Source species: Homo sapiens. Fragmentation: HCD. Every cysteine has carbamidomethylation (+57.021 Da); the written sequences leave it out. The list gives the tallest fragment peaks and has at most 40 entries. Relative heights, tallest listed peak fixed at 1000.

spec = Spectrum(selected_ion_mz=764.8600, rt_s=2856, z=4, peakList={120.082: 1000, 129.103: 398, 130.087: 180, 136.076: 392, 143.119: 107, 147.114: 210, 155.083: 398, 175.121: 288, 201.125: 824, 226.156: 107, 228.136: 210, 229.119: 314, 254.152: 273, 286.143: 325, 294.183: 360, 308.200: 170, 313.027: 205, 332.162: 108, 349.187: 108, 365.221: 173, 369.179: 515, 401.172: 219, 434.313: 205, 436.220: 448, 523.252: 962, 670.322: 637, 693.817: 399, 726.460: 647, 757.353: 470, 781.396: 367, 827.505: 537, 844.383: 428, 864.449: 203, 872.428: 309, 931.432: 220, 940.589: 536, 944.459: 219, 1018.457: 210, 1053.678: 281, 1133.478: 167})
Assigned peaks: F immonium = 120.082 | int GP = 155.083 | y1 = 175.121 | a2 = 201.125 | b2 = 229.119 | int VGP = 254.152 | b3 = 286.143 | int PPI = 308.200 | y3-NH3 = 332.162 | y3 = 349.187 | int GPPI = 365.221 | int DVGP = 369.179 | b4 = 401.172 | y4 = 436.220 | y5 = 523.252 | y6 = 670.322 | y14²⁺ = 693.817 | y7 = 757.353 | y8 = 844.383 | b9 = 864.449 | y9 = 931.432 | y10 = 1018.457 | y11 = 1133.478
Ranked matches: {"DLGDVGPPIPSPGFSSFPGVDSSSSFSSSSR": "fairly high, 90%"}
Elemental formula: C133H198N34O49
Error: +2.0 ppm
Share of listed intensity explained: 63%
Neutral mass: 3055.411 Da
Residues the ladder does not order: D1-L2, V5-I9, P10-F17, P18-V20